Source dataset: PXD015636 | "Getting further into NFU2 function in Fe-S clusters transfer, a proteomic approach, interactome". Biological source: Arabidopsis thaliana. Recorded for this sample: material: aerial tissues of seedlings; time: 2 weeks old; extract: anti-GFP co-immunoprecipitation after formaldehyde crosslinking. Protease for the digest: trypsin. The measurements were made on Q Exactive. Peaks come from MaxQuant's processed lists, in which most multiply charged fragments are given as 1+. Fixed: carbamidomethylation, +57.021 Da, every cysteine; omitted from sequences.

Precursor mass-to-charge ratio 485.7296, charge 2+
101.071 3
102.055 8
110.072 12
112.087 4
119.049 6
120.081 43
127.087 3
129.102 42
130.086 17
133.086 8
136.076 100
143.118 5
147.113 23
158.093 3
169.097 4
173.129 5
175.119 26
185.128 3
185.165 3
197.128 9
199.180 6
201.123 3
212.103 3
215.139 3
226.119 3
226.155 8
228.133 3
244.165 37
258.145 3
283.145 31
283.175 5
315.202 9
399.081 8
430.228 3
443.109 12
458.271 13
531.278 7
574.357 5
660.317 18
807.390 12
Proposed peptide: YFETDAPK (99%)
Mods: none
Molecular formula: C45H63N9O15
Calculated mass: 969.4444 Da
Mass error: +0.3 ppm
Intensity explained: 70%
Backbone bonds with an ion: 7 of 7
Fragment matches:
136.08	Y immonium
120.08	F immonium
129.10	y1-18
244.17	y2
283.15	a2
147.11	y1
660.32	y6
130.09	y1-17
807.39	y7
315.20	y3
226.16	y2-18
102.06	E immonium
531.28	y5
169.10	internal-AP
430.23	y4